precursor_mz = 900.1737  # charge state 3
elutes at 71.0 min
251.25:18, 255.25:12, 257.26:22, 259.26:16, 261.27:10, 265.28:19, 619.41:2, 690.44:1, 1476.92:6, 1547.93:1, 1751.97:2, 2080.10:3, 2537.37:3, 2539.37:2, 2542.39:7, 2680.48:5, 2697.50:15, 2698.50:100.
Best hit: [+304.2071]-SGMVQSQEAPK[+304.2071]QEAPAK[+304.2071], probability 0.90
Mods: a TMTpro tag on the N-terminus, a TMTpro tag on K11 and a TMTpro tag on K17 | Calculated monoisotopic mass: 2697.4941 Da | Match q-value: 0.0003 | Precursor neutral mass: 2697.499 Da | Termini: one end was not made by the enzyme
Peak identities: 619.41 = y3; 690.44 = y4; 1476.92 = y8; 1547.93 = y9; 1751.97 = b11; 2080.10 = b14; 2698.50 = parent

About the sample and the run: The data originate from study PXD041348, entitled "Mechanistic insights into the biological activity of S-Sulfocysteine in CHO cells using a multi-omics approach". Source species: Cricetulus griseus. The sample: run type: fraction series; strain: CHO-K1 GS; material: cells; extract: tryptic peptides, high pH reversed-phase fraction; fraction: fraction 3. Proteins were subjected to digestion with trypsin. Instrument of acquisition: timsTOF Pro.